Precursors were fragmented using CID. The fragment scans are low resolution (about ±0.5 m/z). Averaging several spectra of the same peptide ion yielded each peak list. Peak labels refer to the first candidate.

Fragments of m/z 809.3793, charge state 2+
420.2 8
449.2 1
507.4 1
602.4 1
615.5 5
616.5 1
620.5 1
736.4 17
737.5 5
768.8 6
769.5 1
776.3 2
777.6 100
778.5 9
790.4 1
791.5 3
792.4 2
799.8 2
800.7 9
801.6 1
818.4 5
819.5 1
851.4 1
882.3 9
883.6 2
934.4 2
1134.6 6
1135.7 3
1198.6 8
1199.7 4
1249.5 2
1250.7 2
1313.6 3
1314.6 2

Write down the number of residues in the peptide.
The peptide has 11 residues.

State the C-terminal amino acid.
R, arginine.

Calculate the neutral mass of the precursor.
In daltons, 1616.744, from (m/z − 1.00728) × 2.

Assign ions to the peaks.
y3 +NC[Carbamidomethyl]R (449.2), y6 +STV (736.4), y10 (1198.6), b1 +[iTRAQ8plex]-D (420.2), b5 (882.3), b3-H2O (602.4), parent-H2O++ (800.7), y6 isotope (737.5), y10 isotope (1199.7)

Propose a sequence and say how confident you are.
[iTRAQ8plex]-DSIM[Oxidation]DSTVNC[Carbamidomethyl]R - very strong, 99%